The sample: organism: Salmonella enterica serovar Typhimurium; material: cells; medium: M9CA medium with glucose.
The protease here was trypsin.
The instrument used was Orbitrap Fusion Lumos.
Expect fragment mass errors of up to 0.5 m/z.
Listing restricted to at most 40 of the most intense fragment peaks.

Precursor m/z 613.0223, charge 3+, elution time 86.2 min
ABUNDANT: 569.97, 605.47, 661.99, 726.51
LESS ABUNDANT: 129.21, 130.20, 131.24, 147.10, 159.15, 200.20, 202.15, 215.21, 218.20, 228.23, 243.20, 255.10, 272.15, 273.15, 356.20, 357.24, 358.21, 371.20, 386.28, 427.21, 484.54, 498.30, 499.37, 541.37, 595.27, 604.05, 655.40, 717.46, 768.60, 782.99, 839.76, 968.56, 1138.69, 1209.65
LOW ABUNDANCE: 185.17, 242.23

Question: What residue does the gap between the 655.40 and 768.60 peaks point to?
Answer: For a gap of 113.20, the match is leucine or isoleucine (L/I), with residue mass 113.08.

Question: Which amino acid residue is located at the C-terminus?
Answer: Lysine [K].

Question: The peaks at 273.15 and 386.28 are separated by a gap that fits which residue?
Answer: Measured gap 113.13 versus residue mass 113.08: a match to leucine or isoleucine (L/I).

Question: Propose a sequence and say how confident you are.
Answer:
* ASNLELAGLEALRPLAAK: very strong

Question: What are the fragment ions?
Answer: 147.10 (y1), 159.15 (b2), 200.20 (y2-H2O), 218.20 (y2), 255.10 (b3-H2O), 272.15 (y3-NH3), 273.15 (b3), 358.21 (a4), 386.28 (b4), 498.30 (b5-NH3), 499.37 (y5), 541.37 (y10 2+), 569.97 (y11 2+), 605.47 (y12 2+), 655.40 (y6), 661.99 (y13 2+), 717.46 (y14-H2O 2+), 726.51 (y14 2+), 768.60 (y7), 782.99 (y15 2+), 968.56 (y9), 1138.69 (y11), 1209.65 (y12)